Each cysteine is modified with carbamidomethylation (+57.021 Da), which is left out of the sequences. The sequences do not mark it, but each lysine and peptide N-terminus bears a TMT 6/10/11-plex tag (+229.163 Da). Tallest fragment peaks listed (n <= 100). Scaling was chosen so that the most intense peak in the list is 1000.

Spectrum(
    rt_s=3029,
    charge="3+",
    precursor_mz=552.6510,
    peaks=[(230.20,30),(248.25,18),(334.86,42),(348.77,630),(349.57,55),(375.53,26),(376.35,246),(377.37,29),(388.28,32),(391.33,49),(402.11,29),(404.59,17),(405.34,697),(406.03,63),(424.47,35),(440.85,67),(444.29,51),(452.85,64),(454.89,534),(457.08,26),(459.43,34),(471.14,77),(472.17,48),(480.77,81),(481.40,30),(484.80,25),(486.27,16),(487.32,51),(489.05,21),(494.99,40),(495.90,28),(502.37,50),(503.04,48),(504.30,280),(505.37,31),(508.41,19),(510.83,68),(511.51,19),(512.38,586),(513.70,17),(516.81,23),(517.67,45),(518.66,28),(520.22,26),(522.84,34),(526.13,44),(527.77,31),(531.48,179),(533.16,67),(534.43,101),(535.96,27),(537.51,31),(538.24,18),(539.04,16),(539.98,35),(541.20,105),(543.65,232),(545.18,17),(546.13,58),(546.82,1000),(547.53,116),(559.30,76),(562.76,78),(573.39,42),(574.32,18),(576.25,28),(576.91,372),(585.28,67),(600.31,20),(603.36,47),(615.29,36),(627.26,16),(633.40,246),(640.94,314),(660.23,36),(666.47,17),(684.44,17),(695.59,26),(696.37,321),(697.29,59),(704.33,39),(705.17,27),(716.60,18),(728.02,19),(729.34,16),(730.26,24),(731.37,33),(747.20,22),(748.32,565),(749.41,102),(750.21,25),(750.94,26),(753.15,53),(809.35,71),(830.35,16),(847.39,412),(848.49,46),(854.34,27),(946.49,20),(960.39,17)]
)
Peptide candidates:
  VTEHIVDEQK (almost certain, 99%)
Chemical formula: C67[13C]8H124N16[15N]2O23 | Calculated monoisotopic mass: 1654.9296 Da | Precursor mass error: +1.0 ppm | Cleavages seen: 7 of 9 | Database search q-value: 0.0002 | Neutral mass: 1654.931 Da | Stretches of unproven order: V1-E3
Peak identities: 348.77 b4^2, 376.35 y1, 377.37 y1+i, 405.34 b5^2, 454.89 b6^2, 480.77 y6^2, 504.30 y2, 505.37 y2+i, 512.38 b7^2, 531.48 a3, 541.20 b3-H2O, 546.82 precursor-H2O^3, 559.30 b3, 576.91 b8^2, 633.40 y3, 640.94 b9^2, 696.37 b4, 697.29 b4+i, 748.32 y4, 749.41 y4+i, 809.35 b5, 847.39 y5, 848.49 y5+i

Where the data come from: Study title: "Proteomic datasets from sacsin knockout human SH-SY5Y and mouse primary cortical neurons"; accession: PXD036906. The sample originates from Mus musculus. Proteins were subjected to digestion with trypsin. Peptides were fragmented with CID. Fragment tolerance: 0.5 m/z.